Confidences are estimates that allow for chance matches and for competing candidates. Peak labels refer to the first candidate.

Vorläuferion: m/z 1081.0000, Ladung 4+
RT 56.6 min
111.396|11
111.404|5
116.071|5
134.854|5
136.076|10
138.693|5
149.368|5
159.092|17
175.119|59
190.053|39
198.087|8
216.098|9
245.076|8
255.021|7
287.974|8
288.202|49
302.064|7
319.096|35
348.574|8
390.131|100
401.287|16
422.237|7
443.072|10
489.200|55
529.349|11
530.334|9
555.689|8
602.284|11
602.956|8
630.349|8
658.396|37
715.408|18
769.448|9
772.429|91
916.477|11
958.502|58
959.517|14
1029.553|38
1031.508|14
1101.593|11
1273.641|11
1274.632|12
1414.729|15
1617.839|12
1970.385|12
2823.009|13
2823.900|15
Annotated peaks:
175.119: y1 +R
288.202: y2 +L
530.334: y4 +LE
658.396: y5 +Q
715.408: y6 +G
772.429: y7 +G
958.502: y8 +W
1029.553: y9 +A
1414.729: y13
198.087: int(TN-H2O)
216.098: int(TN)
245.076: int(ED)
136.076: Y immonium
159.092: W immonium
Top hit: PFLTNPNTGDM[Oxidation]YTPEEFQKYC[Carbamidomethyl]EDIVNTAAWGGQLELR - 0.90
PTMs: oxidation on M11 and carbamidomethylation on C21 | Theoretical neutral mass: 4319.9780 Da | Precursor mass error: -1.6 ppm | Bond coverage: 9 of 36 | Residues whose order the peaks leave open: P1-I24, V25-A28, L34-E35

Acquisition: Biological source: Homo sapiens. Fragmentation: HCD.